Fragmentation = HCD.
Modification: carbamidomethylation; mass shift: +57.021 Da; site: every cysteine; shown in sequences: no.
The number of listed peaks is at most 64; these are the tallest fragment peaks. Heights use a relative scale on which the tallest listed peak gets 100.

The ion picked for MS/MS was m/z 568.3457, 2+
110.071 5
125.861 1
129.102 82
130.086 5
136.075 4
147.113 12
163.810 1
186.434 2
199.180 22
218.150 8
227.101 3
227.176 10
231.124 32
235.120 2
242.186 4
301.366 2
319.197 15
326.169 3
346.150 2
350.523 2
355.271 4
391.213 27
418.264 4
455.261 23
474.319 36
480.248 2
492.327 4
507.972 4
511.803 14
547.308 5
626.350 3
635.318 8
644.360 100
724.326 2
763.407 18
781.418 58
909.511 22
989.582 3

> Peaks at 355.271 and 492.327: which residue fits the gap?
Between the peaks lies a gap of 137.056, matching histidine (H), for which the residue mass is 137.059.

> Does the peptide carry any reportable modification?
No, there is none to report.

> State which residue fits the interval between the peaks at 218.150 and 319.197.
The residue mass of threonine (T) is 101.048, which matches the gap of 101.047.

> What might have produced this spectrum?
LLKHPEVTAK
Match probability: 99%

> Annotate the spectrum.
| m/z | ion |
|---|---|
| 110.071 | immonium H |
| 129.102 | y1-H2O |
| 130.086 | y1-NH3 |
| 147.113 | y1 |
| 199.180 | a2 |
| 218.150 | y2 |
| 227.101 | internal-PE |
| 227.176 | b2 |
| 235.120 | internal-HP |
| 242.186 | internal-LK |
| 319.197 | y3 |
| 326.169 | internal-PEV |
| 355.271 | b3 |
| 391.213 | y7(2+) |
| 418.264 | y4 |
| 455.261 | y8(2+) |
| 474.319 | b4-H2O |
| 492.327 | b4 |
| 511.803 | y9(2+) |
| 547.308 | y5 |
| 626.350 | y6-H2O |
| 644.360 | y6 |
| 763.407 | y7-H2O |
| 781.418 | y7 |
| 909.511 | y8 |
| 989.582 | b9 |

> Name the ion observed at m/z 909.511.
m/z 909.511 = y8; the last 8 residues (KHPEVTAK), charge 1+.

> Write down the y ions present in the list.
y1, y2, y3, y4, y5, y6, y7, y8 and y9.

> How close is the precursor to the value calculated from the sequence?
Theory gives m/z 568.3453; the error is then +0.7 ppm.